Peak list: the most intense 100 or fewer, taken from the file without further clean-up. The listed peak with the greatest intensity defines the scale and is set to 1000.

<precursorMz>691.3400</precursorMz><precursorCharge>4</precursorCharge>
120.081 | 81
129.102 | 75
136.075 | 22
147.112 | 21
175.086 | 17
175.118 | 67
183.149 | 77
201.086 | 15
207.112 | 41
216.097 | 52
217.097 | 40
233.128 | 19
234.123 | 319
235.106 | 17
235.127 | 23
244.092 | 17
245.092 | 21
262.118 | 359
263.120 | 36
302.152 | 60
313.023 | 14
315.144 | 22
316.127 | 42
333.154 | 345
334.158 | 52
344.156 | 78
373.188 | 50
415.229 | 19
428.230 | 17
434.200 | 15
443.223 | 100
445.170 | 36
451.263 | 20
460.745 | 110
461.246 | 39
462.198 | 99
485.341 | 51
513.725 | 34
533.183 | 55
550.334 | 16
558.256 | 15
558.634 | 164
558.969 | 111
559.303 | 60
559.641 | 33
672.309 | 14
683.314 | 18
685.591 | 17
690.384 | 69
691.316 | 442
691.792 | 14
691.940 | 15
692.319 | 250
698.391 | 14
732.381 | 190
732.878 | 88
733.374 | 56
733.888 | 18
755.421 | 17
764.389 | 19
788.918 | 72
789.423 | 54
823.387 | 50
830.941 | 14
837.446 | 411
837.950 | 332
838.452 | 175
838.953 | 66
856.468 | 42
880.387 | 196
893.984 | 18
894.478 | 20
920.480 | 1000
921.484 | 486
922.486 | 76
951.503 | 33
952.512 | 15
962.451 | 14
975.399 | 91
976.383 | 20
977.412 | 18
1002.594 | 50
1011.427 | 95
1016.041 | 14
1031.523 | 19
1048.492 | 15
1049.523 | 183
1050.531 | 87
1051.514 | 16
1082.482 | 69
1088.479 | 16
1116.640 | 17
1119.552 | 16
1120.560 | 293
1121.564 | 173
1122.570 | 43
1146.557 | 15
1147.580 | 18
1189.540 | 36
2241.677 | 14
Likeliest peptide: SQQVSSNEDLPISMENPYKEPLKK with an M+1 precursor (favoured) / SQQVSSN(+0.98)EDLPISMENPYKEPLKK (outside chance)
Taxon: Homo sapiens
Precursor neutral mass: 2761.331 Da (M+1 peak)
Peak labels, taking the likeliest candidate: 129.102: y_1-H2O | 136.075: Y immonium | 147.112: y_1 | 216.097: b_2 | 344.156: b_3 | 415.229: a_4 | 443.223: b_4 | 485.341: y_4 | 558.256: int(PISME) | 558.634: y_14+++ | 558.969: y_14+++ iso1 | 559.303: y_14+++ iso2 | 559.641: y_14+++ iso3 | 732.381: y_12++ | 732.878: y_12++ iso1 | 733.374: y_12++ iso2 | 788.918: y_13++ | 789.423: y_13++ iso1 | 837.446: y_14++ | 837.950: y_14++ iso1 | 838.452: y_14++ iso2 | 838.953: y_14++ iso3 | 893.984: y_15++ | 894.478: y_15++ iso1 | 951.503: y_16++ | 975.399: b_9 | 1002.594: y_8 | 1088.479: b_10 | 1116.640: y_9

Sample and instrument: Species of origin: Homo sapiens. The data were collected using HCD fragmentation.